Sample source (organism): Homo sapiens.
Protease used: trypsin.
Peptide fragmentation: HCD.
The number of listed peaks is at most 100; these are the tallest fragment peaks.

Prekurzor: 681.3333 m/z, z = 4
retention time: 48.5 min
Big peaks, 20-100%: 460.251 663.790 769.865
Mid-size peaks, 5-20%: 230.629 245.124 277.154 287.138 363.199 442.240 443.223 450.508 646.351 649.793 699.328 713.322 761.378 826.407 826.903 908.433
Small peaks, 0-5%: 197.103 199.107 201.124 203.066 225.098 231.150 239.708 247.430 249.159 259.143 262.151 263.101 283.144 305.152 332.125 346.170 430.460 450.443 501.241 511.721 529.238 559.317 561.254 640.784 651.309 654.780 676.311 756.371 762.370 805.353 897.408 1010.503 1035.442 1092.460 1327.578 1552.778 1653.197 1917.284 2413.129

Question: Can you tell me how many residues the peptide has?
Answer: 23 residues long.

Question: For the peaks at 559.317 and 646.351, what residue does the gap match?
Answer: The gap equals 87.034 and corresponds to serine (S), which has a residue mass of 87.032.

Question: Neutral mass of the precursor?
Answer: The value is 2721.304 Da, the product of (m/z − 1.00728) and 4.

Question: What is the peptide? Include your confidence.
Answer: (ac)-YVSHFETEGPHVLLYFDSVPTSR
ID confidence: almost certain
Runners-up: none

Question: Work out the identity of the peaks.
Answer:
  262.15 y2
  363.20 y3
  460.25 y4
  230.63 y4^2
  559.32 y5
  646.35 y6
  761.38 y7
  908.43 y8
  305.15 b2
  529.24 b4
  676.31 b5
  805.35 b6
  1035.44 b8
  1092.46 b9
  663.79 b11^2
  713.32 b12^2
  769.87 b13^2
  826.41 b14^2
  245.12 y2-17
  346.17 y3-17
  442.24 y4-18
  443.22 y4-17
  287.14 b2-18
  654.78 b11-18^2
  277.15 a2
  501.24 a4
  197.10 int. SH-28
  199.11 int. PT
  203.07 int. DS
  225.10 int. SH
  263.10 int. FD
  826.90 b14^2 M+1

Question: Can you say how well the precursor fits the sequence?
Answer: Computed m/z 681.3341, giving -1.2 ppm error.